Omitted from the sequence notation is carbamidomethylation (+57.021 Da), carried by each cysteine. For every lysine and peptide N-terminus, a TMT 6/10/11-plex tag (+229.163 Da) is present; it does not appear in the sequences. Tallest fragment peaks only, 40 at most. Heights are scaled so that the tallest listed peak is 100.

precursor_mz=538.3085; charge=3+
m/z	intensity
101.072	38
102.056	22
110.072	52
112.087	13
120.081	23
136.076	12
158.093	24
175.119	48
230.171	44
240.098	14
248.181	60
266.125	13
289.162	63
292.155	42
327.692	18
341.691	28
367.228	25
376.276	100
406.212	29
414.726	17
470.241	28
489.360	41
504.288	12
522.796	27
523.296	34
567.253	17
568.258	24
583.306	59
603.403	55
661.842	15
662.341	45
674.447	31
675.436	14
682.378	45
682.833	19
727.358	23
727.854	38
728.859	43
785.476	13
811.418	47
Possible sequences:
1. HSEVQ[Deamidated]QANLK: very high
Modifications: deamidation on Q5; Calculated mass: 1611.8986 Da; Mass error: +3.1 ppm; Matched intensity: 53%; Backbone bonds with an ion: 8 of 9; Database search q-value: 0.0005; Measured neutral mass: 1611.904 Da; Order taken from the database: S2-E3
Fragment ions:
y1+	376.276
y2+	489.360
y3+	603.403
y4+	674.447
b1+	367.228
b3+	583.306
b3++	292.155
b4+	682.378
b4++	341.691
b5+	811.418
b5++	406.212
b6++	470.241
y5-NH3+	785.476
Q immonium	101.072
E immonium	102.056
H immonium	110.072
intact tag	230.171

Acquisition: Sample source (organism): Rattus norvegicus. Recorded for this sample: material: adenohypophysis; multiplexed conditions: negative control and GnRH (gonadorelin) treated. The proteins underwent trypsin digestion. Acquired on Q Exactive HF with HCD.